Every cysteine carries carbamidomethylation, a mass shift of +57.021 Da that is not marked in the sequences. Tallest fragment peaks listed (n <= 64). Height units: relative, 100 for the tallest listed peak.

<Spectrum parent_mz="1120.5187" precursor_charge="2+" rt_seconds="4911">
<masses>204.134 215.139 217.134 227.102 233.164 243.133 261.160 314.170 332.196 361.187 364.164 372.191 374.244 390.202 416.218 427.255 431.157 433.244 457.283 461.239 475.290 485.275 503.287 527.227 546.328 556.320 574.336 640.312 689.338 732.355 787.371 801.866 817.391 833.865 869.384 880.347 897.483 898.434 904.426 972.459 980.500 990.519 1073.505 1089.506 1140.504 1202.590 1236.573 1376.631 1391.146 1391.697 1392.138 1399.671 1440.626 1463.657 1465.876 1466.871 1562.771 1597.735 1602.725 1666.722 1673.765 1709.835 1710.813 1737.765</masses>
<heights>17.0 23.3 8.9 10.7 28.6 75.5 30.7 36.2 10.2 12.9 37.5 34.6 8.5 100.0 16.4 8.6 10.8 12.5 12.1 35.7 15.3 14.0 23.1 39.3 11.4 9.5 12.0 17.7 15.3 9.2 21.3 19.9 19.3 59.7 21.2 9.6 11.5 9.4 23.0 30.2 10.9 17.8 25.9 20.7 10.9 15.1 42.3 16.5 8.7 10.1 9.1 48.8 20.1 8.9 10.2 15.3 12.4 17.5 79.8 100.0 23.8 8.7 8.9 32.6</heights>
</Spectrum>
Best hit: ELFIAPEGM[Oxidation]YTGQFLYCGK
P(correct): 99%
Mods: oxidation on M9; Elemental formula: C103H150N22O30S2; Calculated monoisotopic mass: 2239.0330 Da; Precursor mass error: -4.5 ppm; Cleavages seen: 12 of 18; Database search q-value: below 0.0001; Source protein: Large ribosomal subunit protein uL2 (100118050, K7IWL3); Residues: 74-92; Neutral mass: 2239.023 Da
What each peak is: 204.13 -> y2 | 364.16 -> y3 | 527.23 -> y4 | 640.31 -> y5 | 972.46 -> y8 | 1073.51 -> y9 | 1236.57 -> y10 | 1440.63 -> y12 | 1666.72 -> y14 | 833.87 -> y14++ | 1737.77 -> y15 | 869.38 -> y15++ | 243.13 -> b2 | 390.20 -> b3 | 503.29 -> b4 | 1376.63 -> y12-CH4SO | 1602.73 -> y14-CH4SO | 801.87 -> y14-CH4SO++ | 1673.77 -> y15-CH4SO | 372.19 -> b3-H2O | 485.28 -> b4-H2O | 215.14 -> a2 | 475.29 -> a4 | 227.10 -> internal PE | 233.16 -> internal LF-CO | 261.16 -> internal LF | 332.20 -> internal FIA | 374.24 -> internal LFI | 431.16 -> internal PEGM[Oxidation]

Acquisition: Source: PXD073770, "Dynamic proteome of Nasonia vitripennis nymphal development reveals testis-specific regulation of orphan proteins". The sample was sourced from Nasonia vitripennis. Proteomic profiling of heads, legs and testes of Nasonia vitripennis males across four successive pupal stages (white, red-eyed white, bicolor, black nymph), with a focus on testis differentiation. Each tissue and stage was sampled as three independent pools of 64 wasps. enzyme=trypsin. Instrument | Q Exactive HF.